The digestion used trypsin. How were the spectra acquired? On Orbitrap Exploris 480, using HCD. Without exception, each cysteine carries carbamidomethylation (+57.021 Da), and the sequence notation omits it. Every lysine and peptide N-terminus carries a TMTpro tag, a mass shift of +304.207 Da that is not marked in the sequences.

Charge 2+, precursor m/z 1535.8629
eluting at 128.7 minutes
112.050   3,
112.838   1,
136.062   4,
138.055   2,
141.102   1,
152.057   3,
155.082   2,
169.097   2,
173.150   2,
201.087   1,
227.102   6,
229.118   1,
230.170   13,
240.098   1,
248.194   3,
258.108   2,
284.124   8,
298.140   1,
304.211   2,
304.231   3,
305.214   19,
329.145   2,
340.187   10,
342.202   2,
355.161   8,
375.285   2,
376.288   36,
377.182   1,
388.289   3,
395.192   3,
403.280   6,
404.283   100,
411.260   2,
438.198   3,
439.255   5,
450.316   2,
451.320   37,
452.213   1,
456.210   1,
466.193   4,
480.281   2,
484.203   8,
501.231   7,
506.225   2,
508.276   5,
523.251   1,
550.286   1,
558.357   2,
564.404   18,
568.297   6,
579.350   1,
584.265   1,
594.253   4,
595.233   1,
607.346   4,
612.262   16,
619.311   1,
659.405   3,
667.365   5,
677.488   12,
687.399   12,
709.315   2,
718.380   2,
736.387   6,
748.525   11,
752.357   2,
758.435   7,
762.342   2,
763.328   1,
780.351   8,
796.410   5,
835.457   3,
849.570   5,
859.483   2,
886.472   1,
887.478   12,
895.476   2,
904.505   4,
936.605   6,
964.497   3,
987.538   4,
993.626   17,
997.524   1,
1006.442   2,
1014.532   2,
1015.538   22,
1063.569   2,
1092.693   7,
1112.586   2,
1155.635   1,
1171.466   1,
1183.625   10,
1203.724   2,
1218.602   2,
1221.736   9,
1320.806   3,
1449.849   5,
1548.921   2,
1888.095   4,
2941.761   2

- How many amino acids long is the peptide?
  Number of residues: 24.

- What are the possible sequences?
  VPGEAEQPAPELVEVEVGSTALLK
Estimated confidence: 0.99

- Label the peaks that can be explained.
  141.102 (internal PA-CO), 155.082 (internal PG), 169.097 (internal PA), 201.087 (internal EA), 227.102 (internal PE), 229.118 (internal VE), 240.098 (internal EQ-H2O), 258.108 (internal EQ), 284.124 (internal PGE), 298.140 (internal APE), 305.214 (intact tag), 329.145 (internal AEQ), 340.187 (internal PEL), 342.202 (internal ELV), 355.161 (internal EQP), 376.288 (a1), 395.192 (internal PAPE), 404.283 (b1), 439.255 (internal PELV), 451.320 (y1), 484.203 (internal PGEAE), 508.276 (internal PAPEL), 558.357 (b3), 564.404 (y2), 568.297 (internal PELVE), 607.346 (internal PAPELV), 612.262 (internal PGEAEQ), 659.405 (a4), 667.365 (internal PELVEV), 677.488 (y3), 687.399 (b4), 748.525 (y4), 758.435 (b5), 849.570 (y5), 859.483 (a6), 887.478 (b6), 936.605 (y6), 987.538 (a7), 993.626 (y7), 997.524 (b7-H2O), 1015.538 (b7), 1092.693 (y8), 1112.586 (b8), 1155.635 (a9), 1183.625 (b9), 1203.724 (y9-H2O), 1221.736 (y9), 1320.806 (y10), 1449.849 (y11), 1548.921 (y12), 1888.095 (y15)

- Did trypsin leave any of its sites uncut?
  No site was missed.

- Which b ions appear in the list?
  b1, b3, b4, b5, b6, b7, b8 and b9.